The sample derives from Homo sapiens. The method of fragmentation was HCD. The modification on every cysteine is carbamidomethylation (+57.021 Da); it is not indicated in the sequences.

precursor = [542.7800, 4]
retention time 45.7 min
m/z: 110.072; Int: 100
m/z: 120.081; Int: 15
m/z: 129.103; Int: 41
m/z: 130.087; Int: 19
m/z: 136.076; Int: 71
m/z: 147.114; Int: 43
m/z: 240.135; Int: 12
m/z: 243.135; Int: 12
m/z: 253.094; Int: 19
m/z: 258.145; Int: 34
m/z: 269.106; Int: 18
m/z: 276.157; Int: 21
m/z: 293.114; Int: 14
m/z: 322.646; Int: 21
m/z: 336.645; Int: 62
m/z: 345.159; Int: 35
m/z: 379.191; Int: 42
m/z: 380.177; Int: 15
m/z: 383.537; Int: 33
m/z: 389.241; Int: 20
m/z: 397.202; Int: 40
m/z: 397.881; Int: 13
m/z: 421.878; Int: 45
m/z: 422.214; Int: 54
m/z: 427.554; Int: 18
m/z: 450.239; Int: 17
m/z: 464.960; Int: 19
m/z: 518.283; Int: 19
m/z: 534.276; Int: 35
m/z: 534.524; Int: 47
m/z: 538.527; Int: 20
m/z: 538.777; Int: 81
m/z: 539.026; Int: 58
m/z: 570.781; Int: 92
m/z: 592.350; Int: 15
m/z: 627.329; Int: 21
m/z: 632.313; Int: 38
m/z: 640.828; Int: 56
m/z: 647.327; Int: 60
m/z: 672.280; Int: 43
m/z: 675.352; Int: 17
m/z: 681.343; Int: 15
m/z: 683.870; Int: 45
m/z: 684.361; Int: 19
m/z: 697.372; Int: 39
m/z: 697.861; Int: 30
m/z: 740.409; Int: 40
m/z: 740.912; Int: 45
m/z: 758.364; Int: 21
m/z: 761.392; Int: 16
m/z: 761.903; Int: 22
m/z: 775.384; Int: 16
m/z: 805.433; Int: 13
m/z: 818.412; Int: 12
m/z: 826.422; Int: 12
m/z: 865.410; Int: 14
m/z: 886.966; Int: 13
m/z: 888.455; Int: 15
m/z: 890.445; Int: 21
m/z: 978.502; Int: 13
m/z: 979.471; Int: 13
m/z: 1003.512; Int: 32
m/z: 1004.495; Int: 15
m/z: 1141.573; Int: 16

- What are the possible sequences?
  {"KMHYEILIHDLQEEIEK": 0.99}

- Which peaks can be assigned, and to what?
  147.114	y1
276.157	y2
389.241	y3
518.283	y4
647.327	y5
775.384	y6
1003.512	y8
570.781	y9++
627.329	y10++
683.870	y11++
740.409	y12++
397.202	b3
345.159	b5++
640.828	b10++
427.554	b10+++
697.372	b11++
761.392	b12++
890.445	b14++
129.103	y1-H2O
130.087	y1-NH3
258.145	y2-H2O
758.364	y6-NH3
675.352	y11-NH3++
379.191	b3-H2O
380.177	b3-NH3
672.280	b5-NH3
336.645	b5-NH3++
632.313	b10-NH3++
538.527	parent-NH3++++
243.135	int EI
253.094	int HD
269.106	int MH
293.114	int YE
110.072	immonium H
136.076	immonium Y
740.912	y12++ isotope

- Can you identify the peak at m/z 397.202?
  The ion observed at m/z 397.202 is b3. It represents the first 3 residues (KMH), charge 1+.

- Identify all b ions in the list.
  b3, b5, b10, b11, b12 and b14.

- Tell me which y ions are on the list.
  y1, y2, y3, y4, y5, y6, y8, y9, y10, y11 and y12.

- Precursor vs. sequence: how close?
  By calculation the m/z is 542.7819, which means an error of -3.4 ppm.